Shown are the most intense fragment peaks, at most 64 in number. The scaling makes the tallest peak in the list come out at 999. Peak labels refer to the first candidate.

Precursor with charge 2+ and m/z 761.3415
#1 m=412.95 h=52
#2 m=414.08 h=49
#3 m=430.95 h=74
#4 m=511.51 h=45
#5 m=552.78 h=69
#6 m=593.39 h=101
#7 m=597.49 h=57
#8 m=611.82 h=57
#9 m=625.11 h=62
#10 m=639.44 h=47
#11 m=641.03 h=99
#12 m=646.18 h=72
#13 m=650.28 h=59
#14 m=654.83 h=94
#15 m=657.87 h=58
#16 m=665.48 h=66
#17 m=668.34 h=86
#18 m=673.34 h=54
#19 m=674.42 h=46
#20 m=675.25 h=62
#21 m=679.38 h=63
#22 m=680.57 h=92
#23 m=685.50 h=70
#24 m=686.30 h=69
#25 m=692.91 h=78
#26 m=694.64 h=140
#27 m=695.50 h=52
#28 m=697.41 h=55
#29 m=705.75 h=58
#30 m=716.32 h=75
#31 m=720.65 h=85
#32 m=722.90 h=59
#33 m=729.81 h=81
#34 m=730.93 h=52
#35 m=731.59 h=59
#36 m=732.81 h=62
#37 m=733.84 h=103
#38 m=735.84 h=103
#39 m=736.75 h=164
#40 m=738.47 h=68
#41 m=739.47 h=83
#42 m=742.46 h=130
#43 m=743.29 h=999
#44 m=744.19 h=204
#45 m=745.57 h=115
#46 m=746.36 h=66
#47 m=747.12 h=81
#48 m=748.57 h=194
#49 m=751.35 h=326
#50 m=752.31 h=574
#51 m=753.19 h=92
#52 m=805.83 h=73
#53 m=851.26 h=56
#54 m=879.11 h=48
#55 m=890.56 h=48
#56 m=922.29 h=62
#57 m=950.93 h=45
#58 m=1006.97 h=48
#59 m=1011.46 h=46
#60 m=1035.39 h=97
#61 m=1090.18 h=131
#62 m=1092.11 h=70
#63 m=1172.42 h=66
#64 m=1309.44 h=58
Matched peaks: 654.83 -> y12^2; 752.31 -> precursor-H2O^2
Interpretation: VNSNGGEQFEGMPR
Certainty: toss-up, 60%

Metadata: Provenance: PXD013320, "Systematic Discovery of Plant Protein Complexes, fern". Sample: Ceratopteris richardii. Recorded for this sample: run type: fraction series; material: frond extract; extract: native extract, size exclusion chromatography. The peptides come from proteins digested with trypsin. The mass spectrometer used for acquisition was Orbitrap Fusion. Fragment m/z values are accurate only to about 0.5.